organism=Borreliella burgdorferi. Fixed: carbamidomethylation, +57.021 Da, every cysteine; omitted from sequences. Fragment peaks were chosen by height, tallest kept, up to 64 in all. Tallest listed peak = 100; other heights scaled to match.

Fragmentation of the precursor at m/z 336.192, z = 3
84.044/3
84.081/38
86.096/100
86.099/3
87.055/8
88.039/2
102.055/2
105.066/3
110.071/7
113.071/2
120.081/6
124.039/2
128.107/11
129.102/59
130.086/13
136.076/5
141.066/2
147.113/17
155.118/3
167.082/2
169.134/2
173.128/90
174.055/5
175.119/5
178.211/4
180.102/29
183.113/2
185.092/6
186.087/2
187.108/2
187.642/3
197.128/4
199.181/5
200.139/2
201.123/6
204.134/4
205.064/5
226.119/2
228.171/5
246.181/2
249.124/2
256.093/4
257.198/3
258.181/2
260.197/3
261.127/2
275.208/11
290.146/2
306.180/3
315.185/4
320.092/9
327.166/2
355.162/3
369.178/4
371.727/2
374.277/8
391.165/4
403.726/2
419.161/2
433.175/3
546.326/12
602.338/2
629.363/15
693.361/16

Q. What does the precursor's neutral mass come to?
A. With 1.00728 as the proton mass, (m/z − 1.00728) × 3 = 1005.554 Da.

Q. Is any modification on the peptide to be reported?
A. Reportable modification: yes; oxidation on M4.

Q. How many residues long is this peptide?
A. 9 residues in total.

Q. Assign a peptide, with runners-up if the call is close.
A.
  SIIM[+15.9949]GDVKK (confidence 99%)

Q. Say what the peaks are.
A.
- 147.113: y1+
- 275.208: y2+
- 374.277: y3+
- 187.642: y3++
- 546.326: y5+
- 693.361: y6+
- 403.726: y7++
- 201.123: b2+
- 129.102: y1-H2O+
- 130.086: y1-NH3+
- 257.198: y2-H2O+
- 258.181: y2-NH3+
- 629.363: y6-CH4SO+
- 371.727: y7-CH4SO++
- 183.113: b2-H2O+
- 173.128: a2+
- 205.064: internal M[+15.9949]G
- 228.171: internal VK
- 261.127: internal IM[+15.9949]
- 320.092: internal M[+15.9949]GD
- 419.161: internal M[+15.9949]GDV
- 433.175: internal IM[+15.9949]GD
- 84.081: immonium K-NH3
- 86.096: immonium L/I
- 88.039: immonium D